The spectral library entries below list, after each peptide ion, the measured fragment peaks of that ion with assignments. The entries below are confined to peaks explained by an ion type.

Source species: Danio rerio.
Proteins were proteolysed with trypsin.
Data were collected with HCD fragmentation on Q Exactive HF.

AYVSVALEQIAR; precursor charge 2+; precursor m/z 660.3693
    m/z 136.076 (I=100) immonium Y
    m/z 159.113 (I=5) internal-VS-28
    m/z 175.120 (I=19) y1
    m/z 187.109 (I=6) internal-VS
    m/z 207.113 (I=30) a2
    m/z 235.108 (I=40) b2
    m/z 246.157 (I=6) y2
    m/z 334.177 (I=7) b3
    m/z 403.197 (I=14) b4-18
    m/z 421.210 (I=5) b4
    m/z 487.300 (I=7) y4
    m/z 729.428 (I=22) y6
    m/z 800.465 (I=50) y7
    m/z 899.533 (I=14) y8
    m/z 986.567 (I=53) y9
    m/z 1085.637 (I=16) y10
Certainty: 99%